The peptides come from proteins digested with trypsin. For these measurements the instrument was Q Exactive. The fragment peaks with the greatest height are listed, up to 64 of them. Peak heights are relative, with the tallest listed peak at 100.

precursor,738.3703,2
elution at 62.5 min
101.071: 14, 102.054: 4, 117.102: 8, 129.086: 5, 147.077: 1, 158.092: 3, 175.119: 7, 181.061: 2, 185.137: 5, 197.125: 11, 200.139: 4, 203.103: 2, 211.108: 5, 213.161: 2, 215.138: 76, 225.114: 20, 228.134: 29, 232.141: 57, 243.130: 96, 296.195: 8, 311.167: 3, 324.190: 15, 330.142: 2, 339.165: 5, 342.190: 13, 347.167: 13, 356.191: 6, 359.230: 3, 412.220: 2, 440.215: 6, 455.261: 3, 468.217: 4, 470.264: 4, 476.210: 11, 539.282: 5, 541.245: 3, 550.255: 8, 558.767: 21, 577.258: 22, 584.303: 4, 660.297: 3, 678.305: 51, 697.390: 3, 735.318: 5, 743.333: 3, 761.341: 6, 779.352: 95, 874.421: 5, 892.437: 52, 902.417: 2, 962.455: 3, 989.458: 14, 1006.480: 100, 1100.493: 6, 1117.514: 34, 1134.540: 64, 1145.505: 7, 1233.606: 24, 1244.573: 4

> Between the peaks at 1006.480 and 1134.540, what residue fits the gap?
The separation is 128.060, consistent with glutamine (Q) at residue mass 128.059.

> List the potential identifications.
ELVQNLTTTEDGR (prob. 0.99)

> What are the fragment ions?
| m/z | ion |
|---|---|
| 1006.480 | y9 |
| 779.352 | y7 |
| 215.138 | a2 |
| 1134.540 | y10 |
| 232.141 | y2 |
| 892.437 | y8 |
| 678.305 | y6 |
| 1117.514 | y10-NH3 |
| 228.134 | internal VQ |
| 1233.606 | y11 |
| 577.258 | y5 |
| 558.767 | y10-H2O^2 |
| 324.190 | b3-H2O |
| 101.071 | imm(Q) |
| 989.458 | y9-NH3 |
| 347.167 | y3 |
| 476.210 | y4 |
| 175.119 | y1 |
| 356.191 | internal QNL |
| 761.341 | y7-H2O |
| 874.421 | y8-H2O |
| 470.264 | b4 |
| 102.054 | a1 |
| 200.139 | internal VQ-CO |
| 584.303 | b5 |
| 455.261 | internal LVQN |
| 660.297 | y6-H2O |
| 697.390 | b6 |
| 158.092 | y1-NH3 |
| 330.142 | y3-NH3 |
| 213.161 | internal LV |
| 203.103 | internal TT |

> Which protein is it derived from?
Lymphocyte cytosolic protein 1 (LCP1, A0A8V0XLM7), residues 92 to 104.

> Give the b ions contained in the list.
b4, b5 and b6.

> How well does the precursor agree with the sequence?
Error in ppm: -0.2 (calculated m/z 738.3705).